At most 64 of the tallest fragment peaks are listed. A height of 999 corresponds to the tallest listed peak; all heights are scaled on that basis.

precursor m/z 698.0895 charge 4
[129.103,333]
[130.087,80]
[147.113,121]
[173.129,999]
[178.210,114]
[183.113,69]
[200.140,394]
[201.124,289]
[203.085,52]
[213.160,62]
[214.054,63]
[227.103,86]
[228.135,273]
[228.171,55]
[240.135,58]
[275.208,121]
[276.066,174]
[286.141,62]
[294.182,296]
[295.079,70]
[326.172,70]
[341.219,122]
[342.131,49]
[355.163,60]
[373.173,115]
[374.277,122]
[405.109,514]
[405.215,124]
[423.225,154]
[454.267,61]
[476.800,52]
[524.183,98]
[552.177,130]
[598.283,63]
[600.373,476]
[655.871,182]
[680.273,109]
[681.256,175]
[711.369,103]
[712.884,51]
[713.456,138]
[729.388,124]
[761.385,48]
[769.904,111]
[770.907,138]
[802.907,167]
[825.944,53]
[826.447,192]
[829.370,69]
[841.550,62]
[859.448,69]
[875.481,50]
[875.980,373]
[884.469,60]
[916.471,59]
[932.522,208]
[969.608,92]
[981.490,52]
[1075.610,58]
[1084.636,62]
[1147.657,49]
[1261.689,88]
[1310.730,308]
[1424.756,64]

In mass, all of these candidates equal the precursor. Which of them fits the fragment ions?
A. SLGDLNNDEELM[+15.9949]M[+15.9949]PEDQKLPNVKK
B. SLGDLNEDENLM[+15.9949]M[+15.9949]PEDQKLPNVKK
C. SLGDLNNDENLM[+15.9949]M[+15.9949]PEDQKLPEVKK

C
For the b and y ions, the match counts are 7 for A, 5 for B and 17 for C.

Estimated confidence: 99%
Identified fragments: y1 +K = 147.113, y2 +K = 275.208, y3 +V = 374.277, y5 +PE = 600.373, y6 +L = 713.456, y7 +K = 841.550, y8 +Q = 969.608, y9 +D = 1084.636, y11 +PE = 1310.730, y11²⁺ = 655.871, y12²⁺ +M[+15.9949] = 729.388, y13²⁺ +M[+15.9949] = 802.907, y14²⁺ +L = 859.448, y15²⁺ +N = 916.471, b2 +SL = 201.124, b4 +GD = 373.173, b8 = 829.370, y1-H2O = 129.103, y1-NH3 = 130.087, y8-NH3²⁺ = 476.800, y13-CH4SO²⁺ = 770.907, y15-CH4SO²⁺ = 884.469, b2-H2O = 183.113, b3-H2O = 240.135, b4-H2O = 355.163, a2 = 173.129, int(LN-CO) = 200.140, int(PE) = 227.103, int(LN) = 228.135, int(VK) = 228.171, int(LGD) = 286.141, int(M[+15.9949]M[+15.9949]) = 295.079, int(PEV) = 326.172, int(PED) = 342.131, int(PEVK) = 454.267, int(PEDQK) = 598.283, int(PEDQKL) = 711.369